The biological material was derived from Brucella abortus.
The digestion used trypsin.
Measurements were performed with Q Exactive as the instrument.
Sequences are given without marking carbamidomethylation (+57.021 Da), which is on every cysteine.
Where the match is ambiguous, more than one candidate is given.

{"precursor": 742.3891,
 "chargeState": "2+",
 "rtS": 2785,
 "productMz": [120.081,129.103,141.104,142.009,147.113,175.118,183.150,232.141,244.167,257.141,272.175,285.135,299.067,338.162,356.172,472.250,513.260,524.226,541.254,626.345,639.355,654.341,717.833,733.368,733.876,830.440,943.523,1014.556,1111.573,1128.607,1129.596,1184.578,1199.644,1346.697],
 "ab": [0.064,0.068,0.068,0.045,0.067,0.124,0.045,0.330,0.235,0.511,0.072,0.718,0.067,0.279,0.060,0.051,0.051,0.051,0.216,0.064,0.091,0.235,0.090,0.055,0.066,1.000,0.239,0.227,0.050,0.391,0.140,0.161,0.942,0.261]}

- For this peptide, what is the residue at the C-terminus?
  Residue: arginine (R).

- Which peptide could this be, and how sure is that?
  HFANALPSSVLDGR
Confidence: 99%
Other contenders: n/a

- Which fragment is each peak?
  Imm-F	120.081
y_1	175.118
y_2	232.141
a_2	257.141
b_2	285.135
b_3-H2O	338.162
b_3	356.172
a_5	513.260
b_5-NH3	524.226
b_5	541.254
a_6	626.345
b_6	654.341
precursor-NH3++	733.876
y_8	830.440
y_9	943.523
y_10	1014.556
y_11-NH3	1111.573
y_11	1128.607
y_12	1199.644
y_13	1346.697

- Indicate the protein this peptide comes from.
  Cytidylate kinase (cmk, Q57FY7), residues 108 to 121.

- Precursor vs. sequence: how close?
  m/z calculated: 742.3862. Resulting error: +3.9 ppm.